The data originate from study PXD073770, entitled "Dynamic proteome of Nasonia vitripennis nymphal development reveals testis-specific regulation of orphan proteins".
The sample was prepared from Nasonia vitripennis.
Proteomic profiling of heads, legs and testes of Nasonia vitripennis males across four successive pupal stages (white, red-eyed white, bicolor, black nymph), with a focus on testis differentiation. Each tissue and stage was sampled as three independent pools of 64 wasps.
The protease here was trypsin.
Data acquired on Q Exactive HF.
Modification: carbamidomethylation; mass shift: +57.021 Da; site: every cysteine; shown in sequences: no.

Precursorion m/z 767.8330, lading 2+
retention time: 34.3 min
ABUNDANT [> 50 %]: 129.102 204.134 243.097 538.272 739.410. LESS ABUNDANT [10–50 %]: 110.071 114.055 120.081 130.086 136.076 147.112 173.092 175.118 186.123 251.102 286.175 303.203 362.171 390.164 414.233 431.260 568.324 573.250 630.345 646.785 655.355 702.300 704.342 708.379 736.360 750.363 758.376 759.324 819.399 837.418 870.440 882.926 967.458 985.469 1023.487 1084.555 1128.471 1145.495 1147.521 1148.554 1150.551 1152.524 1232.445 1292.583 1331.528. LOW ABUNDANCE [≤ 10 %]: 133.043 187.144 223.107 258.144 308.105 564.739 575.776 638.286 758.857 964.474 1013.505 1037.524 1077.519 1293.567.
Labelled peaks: 110.071: H immonium; 114.055: b1; 120.081: F immonium; 129.102: y1-H2O; 130.086: y1-NH3; 133.043: C(cam) immonium; 147.112: y1; 186.123: y2-H2O; 204.134: y2; 243.097: b2; 286.175: y3-NH3; 303.203: y3; 308.105: int(FC); 362.171: a3; 390.164: b3; 414.233: y4-NH3; 431.260: y4; 564.739: y10-NH3 2+; 568.324: y5; 573.250: y10 2+; 646.785: y11 2+; 655.355: y6; 702.300: y12-H2O 2+; 759.324: precursor-NH3 2+; 870.440: y8; 967.458: y9-H2O; 985.469: y9; 1128.471: y10-NH3; 1145.495: y10; 1232.445: b10; 1331.528: b11
Matches:
1) [+42.0106]-AEFCDTNSHQVGK - 99%
Elemental formula: C63H95N19O24S; Theoretical neutral mass: 1533.6518 Da; Protein: BTB domain-containing protein (A0A7M7HDC5); Location: 2-14; Taxon: Nasonia vitripennis; Precursor neutral mass: 1533.651 Da